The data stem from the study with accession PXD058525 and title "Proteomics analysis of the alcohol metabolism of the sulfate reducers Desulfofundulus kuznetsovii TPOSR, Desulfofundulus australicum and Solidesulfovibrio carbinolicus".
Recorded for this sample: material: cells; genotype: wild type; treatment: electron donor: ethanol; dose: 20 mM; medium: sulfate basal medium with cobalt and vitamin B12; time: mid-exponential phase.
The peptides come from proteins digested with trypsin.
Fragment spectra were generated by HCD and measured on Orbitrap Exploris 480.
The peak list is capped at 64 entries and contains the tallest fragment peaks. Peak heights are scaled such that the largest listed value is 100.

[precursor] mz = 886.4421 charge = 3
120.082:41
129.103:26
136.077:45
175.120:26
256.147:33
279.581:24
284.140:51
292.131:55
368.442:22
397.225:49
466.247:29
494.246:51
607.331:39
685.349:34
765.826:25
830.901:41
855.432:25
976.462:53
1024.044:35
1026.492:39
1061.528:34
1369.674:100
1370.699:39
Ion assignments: 120.082 immonium F | 129.103 y1-H2O | 136.077 immonium Y | 256.147 internal PW-CO | 284.140 internal PW | 292.131 internal YQ | 397.225 internal PWL | 466.247 a4 | 494.246 b4 | 607.331 b5 | 685.349 y12++ | 830.901 y14++ | 976.462 y16++ | 1369.674 y12
Peptide: [Gln->pyro-Glu]-QVPWLVYQYQPDNVFFSHAAHK
Probability correct: 0.60
Runners-up: nothing close
Precursor neutral mass: 2656.304 Da